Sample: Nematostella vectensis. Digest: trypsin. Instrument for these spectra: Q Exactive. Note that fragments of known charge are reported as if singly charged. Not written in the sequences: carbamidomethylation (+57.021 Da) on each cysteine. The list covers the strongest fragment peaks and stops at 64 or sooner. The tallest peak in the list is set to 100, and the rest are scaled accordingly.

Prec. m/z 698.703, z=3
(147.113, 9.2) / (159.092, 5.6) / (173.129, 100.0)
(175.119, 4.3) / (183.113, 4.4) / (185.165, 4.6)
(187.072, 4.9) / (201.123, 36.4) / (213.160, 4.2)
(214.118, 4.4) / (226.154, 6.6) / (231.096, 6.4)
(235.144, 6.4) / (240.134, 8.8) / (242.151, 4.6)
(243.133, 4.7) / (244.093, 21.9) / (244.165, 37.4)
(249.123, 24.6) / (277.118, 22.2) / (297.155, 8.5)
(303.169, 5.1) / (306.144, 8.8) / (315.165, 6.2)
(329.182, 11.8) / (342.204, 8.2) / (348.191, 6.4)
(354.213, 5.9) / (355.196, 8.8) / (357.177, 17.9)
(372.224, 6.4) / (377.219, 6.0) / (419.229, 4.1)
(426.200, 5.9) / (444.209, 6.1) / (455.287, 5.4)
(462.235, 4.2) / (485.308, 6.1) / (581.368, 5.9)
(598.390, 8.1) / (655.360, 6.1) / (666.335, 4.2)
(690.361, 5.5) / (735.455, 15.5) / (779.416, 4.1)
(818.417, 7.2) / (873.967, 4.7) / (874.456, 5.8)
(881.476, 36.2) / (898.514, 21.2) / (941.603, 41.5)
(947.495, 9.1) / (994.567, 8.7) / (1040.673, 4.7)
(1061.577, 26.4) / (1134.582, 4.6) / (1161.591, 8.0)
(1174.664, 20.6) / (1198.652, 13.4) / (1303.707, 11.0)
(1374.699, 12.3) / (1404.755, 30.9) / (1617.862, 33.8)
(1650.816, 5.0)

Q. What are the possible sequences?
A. SIFEGGVTELYYHLLQPK (secure, 99%)

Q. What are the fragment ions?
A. 147.11 is y1, 173.13 is a2, 183.11 is b2-H2O, 187.07 is internal EG, 201.12 is b2, 214.12 is internal GGV, 226.15 is y2-H2O, 231.10 is internal TE, 242.15 is internal LQ, 243.13 is internal EL, 244.09 is internal EGG, 244.17 is y2, 249.12 is internal FE-CO, 277.12 is internal FE, 315.17 is internal GGVT, 348.19 is b3, 354.21 is y3-H2O, 355.20 is y3-NH3, 372.22 is y3, 485.31 is y4, 581.37 is y5-NH3, 598.39 is y5, 735.46 is y6, 898.51 is y7, 947.50 is y16++, 1061.58 is y8, 1174.66 is y9, 1303.71 is y10, 1404.76 is y11, 1617.86 is y14